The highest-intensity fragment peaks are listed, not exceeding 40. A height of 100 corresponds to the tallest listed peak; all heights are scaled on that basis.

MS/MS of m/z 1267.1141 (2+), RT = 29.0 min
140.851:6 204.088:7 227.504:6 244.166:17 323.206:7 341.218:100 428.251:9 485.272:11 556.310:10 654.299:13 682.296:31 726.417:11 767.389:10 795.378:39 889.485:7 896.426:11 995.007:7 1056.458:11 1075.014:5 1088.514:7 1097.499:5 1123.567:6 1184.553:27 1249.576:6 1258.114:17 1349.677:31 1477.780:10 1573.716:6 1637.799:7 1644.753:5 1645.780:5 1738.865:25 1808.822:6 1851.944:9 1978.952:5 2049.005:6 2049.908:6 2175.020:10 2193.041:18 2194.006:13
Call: VGEVC[+57.0215]HITC[+57.0215]KPEYAYGLAGSPPK
Certainty: secure
PTMs: carbamidomethylation on C5 and carbamidomethylation on C9
Molecular formula: C112H173N29O34S2
Error: -0.2 ppm
Cleavages seen: 16 of 22
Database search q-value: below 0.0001
From protein: Peptidyl-prolyl cis-trans isomerase FKBP4 (FKBP4, Q9TRY0)
Location: 99-121
Organism: Bos taurus
Observed mass: 2532.214 Da
Annotated peaks: y2 (244.166), y3-18 (323.206), y3 (341.218), y4 (428.251), y5 (485.272), y6 (556.310), b6 (682.296), y8 (726.417), a7 (767.389), b7 (795.378), y9 (889.485), b8 (896.426), y18^2+ (995.007), b9 (1056.458), y19^2+ (1075.014), b20-17^2+ (1088.514), y11 (1123.567), b10 (1184.553), p-18^2+ (1258.114), y13 (1349.677), y14 (1477.780), b13 (1573.716), y15 (1637.799), b14 (1644.753), y16 (1738.865), y17 (1851.944), b20-18 (2175.020), b20 (2193.041)

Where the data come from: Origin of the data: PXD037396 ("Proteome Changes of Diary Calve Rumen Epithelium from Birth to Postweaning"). Sample: Bos taurus. Digestion protease: trypsin. These are HCD spectra acquired on Q Exactive HF.